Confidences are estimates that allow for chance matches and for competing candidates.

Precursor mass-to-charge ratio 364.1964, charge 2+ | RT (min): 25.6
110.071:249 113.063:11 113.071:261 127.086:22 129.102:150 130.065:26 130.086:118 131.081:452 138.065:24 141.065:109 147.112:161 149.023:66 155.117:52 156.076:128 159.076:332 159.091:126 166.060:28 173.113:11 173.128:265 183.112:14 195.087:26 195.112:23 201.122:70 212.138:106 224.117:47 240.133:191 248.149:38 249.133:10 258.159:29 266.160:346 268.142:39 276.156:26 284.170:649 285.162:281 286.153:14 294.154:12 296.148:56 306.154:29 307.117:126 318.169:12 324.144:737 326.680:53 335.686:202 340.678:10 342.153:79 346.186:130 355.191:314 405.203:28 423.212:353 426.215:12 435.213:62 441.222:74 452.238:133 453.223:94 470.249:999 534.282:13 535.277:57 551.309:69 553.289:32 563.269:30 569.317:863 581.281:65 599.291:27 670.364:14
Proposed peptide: GTVWHK 99%
Matched intensity: 83%
Taxon: Homo sapiens
Measured neutral mass: 726.378 Da
Matched peaks: 110.071 [immonium H] | 129.102 [y1-H2O] | 130.086 [y1-NH3] | 131.081 [a2] | 141.065 [b2-H2O] | 147.112 [y1] | 159.076 [b2] | 159.091 [immonium W] | 173.128 [int. TV-CO] | 183.112 [int. TV-H2O] | 201.122 [int. TV] | 240.133 [b3-H2O] | 258.159 [int. VW-CO] | 266.160 [y2-H2O] | 284.170 [y2] | 285.162 [y4++] | 286.153 [int. VW] | 296.148 [int. WH-CO] | 324.144 [int. WH] | 326.680 [y5-H2O++] | 335.686 [y5++] | 355.191 [precursor-H2O++] | 423.212 [int. VWH] | 426.215 [b4-H2O] | 452.238 [y3-H2O] | 453.223 [y3-NH3] | 470.249 [y3] | 551.309 [y4-H2O] | 553.289 [a5] | 563.269 [b5-H2O] | 569.317 [y4] | 581.281 [b5] | 670.364 [y5]

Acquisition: Derived from Homo sapiens. Proteolytic enzyme: trypsin. The peptide ions were fragmented by HCD.